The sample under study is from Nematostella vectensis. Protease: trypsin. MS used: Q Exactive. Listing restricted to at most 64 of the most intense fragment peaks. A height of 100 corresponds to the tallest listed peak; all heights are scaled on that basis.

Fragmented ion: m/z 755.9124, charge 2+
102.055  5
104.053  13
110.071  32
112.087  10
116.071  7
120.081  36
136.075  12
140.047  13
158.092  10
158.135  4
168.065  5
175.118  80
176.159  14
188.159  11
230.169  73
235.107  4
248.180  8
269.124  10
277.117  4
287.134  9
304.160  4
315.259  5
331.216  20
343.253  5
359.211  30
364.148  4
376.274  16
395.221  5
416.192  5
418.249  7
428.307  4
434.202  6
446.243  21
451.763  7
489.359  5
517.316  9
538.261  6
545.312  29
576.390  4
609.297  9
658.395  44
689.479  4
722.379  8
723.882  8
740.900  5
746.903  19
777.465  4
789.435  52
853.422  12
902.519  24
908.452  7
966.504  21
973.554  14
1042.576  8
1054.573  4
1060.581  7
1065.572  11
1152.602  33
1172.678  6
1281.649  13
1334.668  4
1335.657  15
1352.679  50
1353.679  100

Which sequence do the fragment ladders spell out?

The precursor's neutral mass is 1509.810 Da, given m/z 755.9124 and charge 2+.

y ions, from the C-terminus, starting at water plus a proton (19.018):
y1 175.118: +156.100 = R
y2 304.160: +129.042 = E
y4 538.261: +234.101 = a gap (could be A + Y, or F + S, or H + P, in either order)
y5 609.297: +71.036 = A
y6 722.379: +113.082 = L/I
y7 853.422: +131.043 = M
y8 966.504: +113.082 = L/I
y9 1065.572: +99.068 = V
y10 1152.602: +87.030 = S
What remains between the final y ion and the whole peptide (MH+)? 358.22 = E with the terminal +229.16

b-ion ladder, read starting at the N-terminus, from a single proton (1.007):
b1 359.211: +358.204 = E with the terminal +229.16
b2 446.243: +87.032 = S
b3 545.312: +99.069 = V
b4 658.395: +113.083 = L/I
b5 789.435: +131.040 = M
b6 902.519: +113.084 = L/I
b7 973.554: +71.035 = A
b8 1060.581: +87.027 = S
From the end of the b ladder to the whole peptide (MH+, less water): 432.23 = a gap, not read here

Across the two ladders, b 1060.581 to the complement of y 304.160: 147.08 = F

We match the spectrum to [TMT6plex]-ESVLMLASFER, calculated mass 1509.806 Da. Note that the steps do not separate L from I.

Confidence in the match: near certain
Identified fragments:
y1: 175.118
y2: 304.160
y4: 538.261
y5: 609.297
y6: 722.379
y7: 853.422
y8: 966.504
y9: 1065.572
y10: 1152.602
b1: 359.211
b2: 446.243
b3: 545.312
b4: 658.395
b5: 789.435
b6: 902.519
b7: 973.554
b8: 1060.581
y1-NH3: 158.092
y2-NH3: 287.134
y3-NH3: 434.202
b8-H2O: 1042.576
a1: 331.216
a2: 418.249
a3: 517.316
prec-H2O 2+: 746.903
int. SF: 235.107
int. FE: 277.117
int. SFE: 364.148
E immonium: 102.055
M immonium: 104.053
R-NH3 immonium: 112.087
F immonium: 120.081
tag ion: 230.169